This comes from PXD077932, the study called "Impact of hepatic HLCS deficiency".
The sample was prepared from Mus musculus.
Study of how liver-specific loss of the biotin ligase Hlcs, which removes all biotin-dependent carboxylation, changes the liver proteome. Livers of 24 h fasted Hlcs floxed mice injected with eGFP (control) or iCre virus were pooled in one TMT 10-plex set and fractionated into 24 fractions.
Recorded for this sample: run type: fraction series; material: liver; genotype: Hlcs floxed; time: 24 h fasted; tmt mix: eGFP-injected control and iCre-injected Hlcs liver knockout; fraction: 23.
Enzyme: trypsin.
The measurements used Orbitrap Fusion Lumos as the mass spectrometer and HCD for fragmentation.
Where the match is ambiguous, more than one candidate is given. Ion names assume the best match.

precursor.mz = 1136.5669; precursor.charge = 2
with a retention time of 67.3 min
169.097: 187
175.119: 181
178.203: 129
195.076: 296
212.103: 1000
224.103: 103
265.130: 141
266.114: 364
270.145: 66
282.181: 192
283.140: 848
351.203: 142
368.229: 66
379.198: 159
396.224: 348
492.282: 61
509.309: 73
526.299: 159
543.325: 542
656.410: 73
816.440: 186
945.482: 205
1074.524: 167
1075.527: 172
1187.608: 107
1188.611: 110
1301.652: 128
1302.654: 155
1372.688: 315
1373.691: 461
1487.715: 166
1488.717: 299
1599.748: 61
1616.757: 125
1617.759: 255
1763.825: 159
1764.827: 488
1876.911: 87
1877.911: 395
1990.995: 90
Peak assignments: int(PA) = 169.097, y1 = 175.119, b2-NH3 = 195.076, b2 = 212.103, b3-H2O = 265.130, b3-NH3 = 266.114, int(PAT) = 270.145, int(PAI) = 282.181, b3 = 283.140, a4 = 368.229, b4-NH3 = 379.198, b4 = 396.224, b5-NH3 = 492.282, b5 = 509.309, y5-NH3 = 526.299, y5 = 543.325, y6 = 656.410, y7 = 816.440, y8 = 945.482, y9 = 1074.524, y9 iso1 = 1075.527, y10 = 1187.608, y10 iso1 = 1188.611, y11 = 1301.652, y11 iso1 = 1302.654, y12 = 1372.688, y12 iso1 = 1373.691, y13 = 1487.715, y13 iso1 = 1488.717, y15 = 1763.825, y16 = 1876.911
Match: NPAIIFEDANLEEC[+57.0215]IPATVR [high, 99%]
Calculated monoisotopic mass: 2271.1205 Da
Mass error: -0.6 ppm
Protein: 2-aminomuconic semialdehyde dehydrogenase (Aldh8a1, Q8BH00)
Location: 258-277
Measured neutral mass: 2271.119 Da